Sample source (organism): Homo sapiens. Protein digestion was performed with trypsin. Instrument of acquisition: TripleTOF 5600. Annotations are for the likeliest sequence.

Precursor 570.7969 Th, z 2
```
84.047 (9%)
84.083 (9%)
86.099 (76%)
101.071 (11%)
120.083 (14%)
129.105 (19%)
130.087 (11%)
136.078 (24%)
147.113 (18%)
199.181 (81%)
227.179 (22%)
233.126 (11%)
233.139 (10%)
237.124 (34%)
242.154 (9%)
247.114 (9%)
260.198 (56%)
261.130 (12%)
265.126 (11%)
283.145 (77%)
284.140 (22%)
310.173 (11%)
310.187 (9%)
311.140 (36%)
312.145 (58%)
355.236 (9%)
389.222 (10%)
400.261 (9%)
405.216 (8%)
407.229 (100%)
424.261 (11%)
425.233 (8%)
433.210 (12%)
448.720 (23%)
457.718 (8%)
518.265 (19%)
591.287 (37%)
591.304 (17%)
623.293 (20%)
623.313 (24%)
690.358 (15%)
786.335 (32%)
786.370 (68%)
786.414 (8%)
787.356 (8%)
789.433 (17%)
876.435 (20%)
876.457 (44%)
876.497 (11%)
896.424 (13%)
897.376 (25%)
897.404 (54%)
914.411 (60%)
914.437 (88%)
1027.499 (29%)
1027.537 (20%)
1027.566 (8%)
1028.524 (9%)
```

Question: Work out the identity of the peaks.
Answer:
147.113 → y1
310.173 → y2
407.229 → y3
623.313 → y5
786.370 → y6
914.437 → y7
457.718 → y7²⁺
1027.499 → y8
227.179 → b2
355.236 → b3
130.087 → y1-NH3
389.222 → y3-H2O
518.265 → y4-H2O
896.424 → y7-H2O
897.404 → y7-NH3
199.181 → a2
405.216 → LQY internal
86.099 → imm L/I
101.071 → imm Q
136.078 → imm Y

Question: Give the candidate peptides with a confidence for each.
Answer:
#1 ILQYSEPYK, probability 99%

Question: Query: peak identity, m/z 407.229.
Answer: The peak at m/z 407.229 is the ion y3, which here means the last 3 residues (PYK), charge 1+.

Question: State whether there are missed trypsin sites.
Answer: None present.